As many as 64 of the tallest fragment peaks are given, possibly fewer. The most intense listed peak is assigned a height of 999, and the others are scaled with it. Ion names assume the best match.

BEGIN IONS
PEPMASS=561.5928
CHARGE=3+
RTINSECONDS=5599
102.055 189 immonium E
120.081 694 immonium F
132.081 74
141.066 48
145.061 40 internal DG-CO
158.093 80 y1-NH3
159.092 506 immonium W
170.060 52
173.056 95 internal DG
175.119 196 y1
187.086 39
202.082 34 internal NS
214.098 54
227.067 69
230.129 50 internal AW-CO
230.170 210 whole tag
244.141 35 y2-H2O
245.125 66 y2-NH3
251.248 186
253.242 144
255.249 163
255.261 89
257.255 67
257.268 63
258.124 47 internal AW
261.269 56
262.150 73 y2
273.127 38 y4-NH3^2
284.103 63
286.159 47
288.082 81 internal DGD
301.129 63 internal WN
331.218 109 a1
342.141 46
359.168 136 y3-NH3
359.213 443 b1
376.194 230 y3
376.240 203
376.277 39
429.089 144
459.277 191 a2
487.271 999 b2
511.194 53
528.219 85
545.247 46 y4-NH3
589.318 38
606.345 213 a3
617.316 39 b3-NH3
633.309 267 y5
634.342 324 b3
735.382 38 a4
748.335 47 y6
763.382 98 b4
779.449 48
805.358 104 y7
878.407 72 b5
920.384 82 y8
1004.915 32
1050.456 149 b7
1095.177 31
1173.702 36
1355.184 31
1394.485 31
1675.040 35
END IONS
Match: [TMT6plex]-EQFEDGDAWNSR
ID confidence: high, 99%
Mods: a TMT 6/10/11-plex tag on the N-terminus | Formula: C69[13C]4H104N19[15N]O26 | Calculated monoisotopic mass: 1681.7535 Da | Explained intensity: 75% | Organism: Cyprinodon variegatus | Observed mass: 1681.757 Da | Order not fixed by the main ion series: A8-W9

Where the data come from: The analysed material came from Cyprinodon variegatus. The enzyme used for digestion was trypsin. The experiment used LTQ Orbitrap Elite as its mass spectrometer.